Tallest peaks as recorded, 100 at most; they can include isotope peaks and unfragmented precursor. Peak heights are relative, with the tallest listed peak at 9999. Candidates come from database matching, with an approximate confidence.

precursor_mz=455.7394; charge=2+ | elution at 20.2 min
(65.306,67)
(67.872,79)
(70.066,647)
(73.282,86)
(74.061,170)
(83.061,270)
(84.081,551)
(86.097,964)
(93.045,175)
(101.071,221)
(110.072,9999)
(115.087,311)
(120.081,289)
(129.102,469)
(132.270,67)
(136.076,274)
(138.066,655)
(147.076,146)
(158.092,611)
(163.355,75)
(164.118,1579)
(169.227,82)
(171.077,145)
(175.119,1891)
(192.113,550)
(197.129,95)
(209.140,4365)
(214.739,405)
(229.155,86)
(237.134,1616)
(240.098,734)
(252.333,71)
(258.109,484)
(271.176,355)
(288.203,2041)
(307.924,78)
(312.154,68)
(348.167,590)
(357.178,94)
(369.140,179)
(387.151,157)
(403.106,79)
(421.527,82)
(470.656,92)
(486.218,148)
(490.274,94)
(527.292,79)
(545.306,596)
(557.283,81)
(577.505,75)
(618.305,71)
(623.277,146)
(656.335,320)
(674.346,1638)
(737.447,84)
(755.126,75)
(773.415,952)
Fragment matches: y(1)+ = 175.119 | y(2)+ = 288.203 | y(4)+ = 545.306 | y(5)+ = 674.346 | y(6)+ = 773.415 | b(2)+ = 237.134 | b(5)+ = 623.277 | y(1)-NH3+ = 158.092 | y(2)-NH3+ = 271.176 | y(4)-H2O+ = 527.292 | y(5)-H2O+ = 656.335 | b(3)-H2O+ = 348.167 | a(2)+ = 209.140 | EQ-H2O internal = 240.098 | EQ internal = 258.109 | VEQ internal = 357.178 | EQE-H2O internal = 369.140 | EQE internal = 387.151 | VEQE internal = 486.218 | imm. L/I = 86.097 | imm. Q = 101.071 | imm. H = 110.072
Proposed sequence: HVEQELR, probability 0.99
Modifications: none | Molecular formula: C38H63N13O13 | Monoisotopic mass: 909.4668 Da | Explained intensity: 77% | Cleavages seen: 5 of 6 | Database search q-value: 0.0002 | Species: Saccharomyces cerevisiae | Observed mass: 909.464 Da | Cleavage: one end was not made by the enzyme

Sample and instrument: Organism: Saccharomyces cerevisiae. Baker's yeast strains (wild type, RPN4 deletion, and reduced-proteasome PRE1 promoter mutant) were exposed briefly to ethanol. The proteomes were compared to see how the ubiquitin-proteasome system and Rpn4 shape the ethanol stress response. Conditions of this sample: medium: YPD. The protease used was trypsin. Data were collected on Q Exactive HF.